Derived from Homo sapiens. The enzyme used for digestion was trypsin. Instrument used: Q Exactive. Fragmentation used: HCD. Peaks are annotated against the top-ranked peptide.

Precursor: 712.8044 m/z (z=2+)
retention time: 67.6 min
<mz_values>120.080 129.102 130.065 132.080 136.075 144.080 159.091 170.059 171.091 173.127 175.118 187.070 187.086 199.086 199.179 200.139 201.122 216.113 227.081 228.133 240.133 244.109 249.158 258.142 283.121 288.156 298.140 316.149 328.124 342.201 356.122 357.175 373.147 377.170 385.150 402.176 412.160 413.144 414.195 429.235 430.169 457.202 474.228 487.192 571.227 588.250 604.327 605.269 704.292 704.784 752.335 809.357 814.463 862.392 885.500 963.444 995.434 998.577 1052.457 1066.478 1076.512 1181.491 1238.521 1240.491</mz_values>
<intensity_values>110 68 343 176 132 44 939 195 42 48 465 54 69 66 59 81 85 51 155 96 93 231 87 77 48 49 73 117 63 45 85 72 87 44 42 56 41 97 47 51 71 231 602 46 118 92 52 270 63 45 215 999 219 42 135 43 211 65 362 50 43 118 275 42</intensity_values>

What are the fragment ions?
* 175.118 = y1
* 474.228 = y4
* 605.269 = y5
* 752.335 = y6
* 809.357 = y7
* 995.434 = y8
* 1052.457 = y9
* 1181.491 = y10
* 1238.521 = y11
* 244.109 = b2
* 373.147 = b3
* 430.169 = b4
* 457.202 = y4-NH3
* 412.160 = b4-H2O
* 216.113 = a2
* 402.176 = a4
* 704.292 = prec-NH3²⁺
* 187.070 = int. GE
* 120.080 = immonium F
* 159.091 = immonium W

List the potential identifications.
WGEGWGFMPSDR (prob. 0.99)